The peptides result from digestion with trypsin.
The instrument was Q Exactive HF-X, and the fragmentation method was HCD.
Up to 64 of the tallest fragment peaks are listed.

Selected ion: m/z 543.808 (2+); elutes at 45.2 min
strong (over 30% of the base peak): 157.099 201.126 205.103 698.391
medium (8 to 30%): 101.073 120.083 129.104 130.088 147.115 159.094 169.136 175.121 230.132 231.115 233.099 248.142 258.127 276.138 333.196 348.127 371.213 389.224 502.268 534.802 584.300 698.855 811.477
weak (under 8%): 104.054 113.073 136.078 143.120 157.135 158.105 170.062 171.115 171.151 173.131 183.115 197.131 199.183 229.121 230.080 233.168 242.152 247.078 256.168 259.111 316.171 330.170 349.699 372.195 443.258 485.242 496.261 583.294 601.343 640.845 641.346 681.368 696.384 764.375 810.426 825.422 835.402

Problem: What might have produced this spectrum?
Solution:
* QFIPVPTER (confidence 0.95)

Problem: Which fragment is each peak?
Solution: 101.073 [a1], 120.083 [Imm-F], 169.136 [internal PV-CO], 175.121 [y1], 197.131 [internal PV], 248.142 [a2], 258.127 [b2-H2O], 259.111 [b2-NH3], 276.138 [b2], 349.699 [y6 2+], 371.213 [b3-H2O], 372.195 [b3-NH3], 389.224 [b3], 485.242 [y4-NH3], 502.268 [y4], 534.802 [prec-H2O 2+], 601.343 [y5], 681.368 [y6-NH3], 698.391 [y6], 811.477 [y7]
Probably co-isolated: TMDIGGDKNLSYWK, charge 3, m/z 543.27; its peaks: 147.115 [y1], 233.099 [b2], 333.196 [y2], 348.127 [b3], 496.261 [y3], 583.294 [y4], 696.384 [y5], 810.426 [y6]